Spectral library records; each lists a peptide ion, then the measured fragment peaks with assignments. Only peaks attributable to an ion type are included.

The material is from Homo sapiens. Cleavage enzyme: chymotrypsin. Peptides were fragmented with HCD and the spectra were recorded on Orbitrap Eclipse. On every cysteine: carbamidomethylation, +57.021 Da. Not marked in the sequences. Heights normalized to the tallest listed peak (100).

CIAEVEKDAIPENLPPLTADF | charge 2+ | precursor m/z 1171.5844
183.148|3.17 = IP-CO internal
185.129|2.11 = IA internal
195.112|3.04 = PP internal
199.107|1.77 = PE-CO internal
201.086|2.49 = AE internal
211.143|4.62 = IP internal
227.102|3.78 = PE internal
228.135|1.79 = NL internal
229.119|1.93 = EV internal
244.128|1.80 = KD internal
246.126|14.62 = a2
274.121|11.13 = b2
281.112|5.70 = y2
288.117|2.89 = TAD internal
294.180|2.45 = PLT-H2O internal
300.155|5.53 = AEV internal
308.196|13.31 = LPP internal
312.191|3.91 = PLT internal
341.145|15.01 = PEN internal
345.159|8.58 = b3
409.244|10.52 = PPLT internal
428.250|2.78 = KDAI internal
446.207|1.94 = a4
454.229|9.16 = IPEN internal
472.242|2.24 = VEKD internal
474.201|17.58 = b4
480.278|4.93 = PPLTA internal
498.258|5.03 = PLTAD internal
545.274|3.00 = a5
551.281|4.56 = PENLP internal
573.269|7.06 = b5
595.308|21.47 = PPLTAD internal
663.334|10.57 = y6
702.314|5.08 = b6
742.377|4.82 = y7-H2O
760.387|100.00 = y7
812.390|1.88 = b7-H2O
830.401|1.84 = b7
927.420|3.16 = b8-H2O
945.432|12.93 = b8
998.465|2.66 = b9-H2O
1016.470|22.27 = b9
1101.563|4.25 = a10
1102.562|4.42 = a10 isotope
1111.552|1.76 = b10-H2O
1112.527|2.09 = b10-NH3
1129.555|18.46 = b10
1196.589|2.35 = y11-NH3
1197.595|2.89 = y11-NH3 isotope
1213.606|6.60 = y11
1469.686|3.45 = b13
1565.762|2.20 = b14-NH3
1582.774|4.84 = b14
1583.770|6.21 = b14 isotope
ID confidence: very strong

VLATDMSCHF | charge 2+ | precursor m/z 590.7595
120.081|8.67 = immonium F
133.042|1.80 = immonium C(cam)
145.097|3.24 = AT-CO internal
155.081|2.17 = AT-H2O internal
157.133|5.60 = LA-CO internal
166.087|2.06 = y1
173.092|5.18 = AT internal
185.127|4.09 = LA internal
185.165|100.00 = a2
213.160|64.55 = b2
270.106|5.54 = ATD-H2O internal
284.196|8.16 = b3
285.134|4.94 = y2-H2O
288.120|2.80 = ATD internal
298.097|6.71 = CH internal
303.146|38.79 = y2
385.127|3.38 = SCH internal
463.176|16.74 = y3
475.682|7.16 = y8-H2O++
516.168|2.81 = MSCH internal
550.208|20.12 = y4
681.250|24.57 = y5
796.276|24.19 = y6
879.313|2.50 = y7-H2O
897.323|37.77 = y7
950.354|15.77 = y8-H2O
968.361|90.92 = y8
1063.443|2.89 = y9-H2O
1081.445|10.76 = y9
ID confidence: very strong

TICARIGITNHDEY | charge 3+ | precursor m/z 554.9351
133.043|3.88 = immonium C(cam)
136.075|8.86 = immonium Y
182.081|8.20 = y1
187.144|100.00 = a2
197.129|2.01 = b2-H2O
215.139|10.14 = b2
293.112|3.96 = y2-H2O
382.136|2.57 = HDE internal
388.176|4.01 = CAR internal
468.183|3.08 = TNHD internal
501.258|3.07 = ICAR internal
563.210|7.74 = y4
644.818|3.56 = y11++
715.827|4.92 = y12-H2O++
716.323|12.73 = y12-NH3++
724.832|31.86 = y12++
772.408|9.61 = b7
778.301|4.83 = y6
781.377|4.28 = y13++
948.401|2.10 = y8
ID confidence: very strong

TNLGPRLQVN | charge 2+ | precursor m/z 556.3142
127.086|5.75 = GP-CO internal
133.060|41.75 = y1
155.081|8.44 = GP internal
188.103|8.70 = a2
198.087|6.27 = b2-H2O
199.071|9.41 = b2-NH3
200.139|9.14 = NL-CO internal
215.103|5.57 = y2-NH3
216.098|100.00 = b2
228.134|14.79 = NL internal
232.129|13.07 = y2
242.148|5.16 = LQ internal
311.174|5.16 = b3-H2O
329.182|9.87 = b3
369.180|5.91 = b4-NH3
547.312|5.21 = p-H2O++
639.356|7.89 = b6
709.401|14.65 = y6-NH3
724.446|5.99 = a7
726.428|37.52 = y6
752.441|10.08 = b7
766.421|30.76 = y7-NH3
783.448|92.19 = y7
852.505|11.65 = a8
863.475|12.33 = b8-NH3
879.506|17.46 = y8-NH3
880.500|48.44 = b8
896.531|52.34 = y8
962.544|8.50 = b9-NH3
ID confidence: very strong

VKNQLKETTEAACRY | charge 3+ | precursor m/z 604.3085
136.075|3.71 = immonium Y
182.080|3.79 = y1
185.091|5.23 = TT-H2O internal
203.102|10.35 = TT internal
211.145|3.74 = b2-NH3
228.170|20.40 = b2
231.097|8.71 = ET internal
242.149|5.70 = QL internal
242.186|8.39 = LK internal
243.108|43.07 = NQ internal
321.155|6.02 = y2-NH3
338.182|7.78 = y2
342.214|6.41 = b3
356.191|19.16 = NQL internal
420.753|3.50 = b7++
470.272|5.33 = b4
481.186|4.24 = y3-NH3
484.289|4.96 = KNQL internal
498.211|24.94 = y3
521.795|5.32 = b9++
566.326|4.16 = b5-NH3
569.250|50.00 = y4
583.355|9.09 = b5
606.266|7.02 = y10-NH3++
613.325|6.39 = b11-NH3++
614.786|15.74 = y10++
640.286|100.00 = y5
671.328|12.41 = y11++
726.354|7.59 = y12-H2O++
726.845|8.88 = y12-NH3++
727.350|10.78 = y12-NH3++ isotope
735.356|4.22 = y12++
751.319|5.88 = y6-H2O
769.329|65.80 = y6
783.379|6.71 = y13-H2O++
783.868|18.35 = y13-NH3++
792.377|44.70 = y13++
815.428|4.56 = b14++
856.420|11.52 = y14++
856.929|16.39 = y14++ isotope
870.375|50.19 = y7
953.406|4.06 = y8-H2O
971.422|52.58 = y8
1082.463|7.52 = y9-H2O
1100.466|54.89 = y9
1210.553|4.53 = y10-H2O
1228.554|26.76 = y10
1341.639|15.70 = y11
ID confidence: very strong

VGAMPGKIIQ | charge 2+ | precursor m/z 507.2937
129.102|68.80 = a2
130.050|10.27 = y1-NH3
147.076|18.12 = y1
157.097|38.82 = b2
228.134|92.72 = b3
260.161|7.01 = y2
283.177|68.16 = PGK internal
328.211|23.65 = y6++
396.262|51.76 = PGKI internal
412.296|3.65 = GKII internal
414.221|3.97 = MPGK internal
509.347|52.39 = PGKII internal
558.358|8.39 = y5
641.344|15.54 = b7
655.418|100.00 = y6
736.420|4.56 = b8-H2O
754.431|16.21 = b8
786.456|9.53 = y7
857.495|3.43 = y8
867.514|3.99 = b9
914.518|10.29 = y9
ID confidence: very strong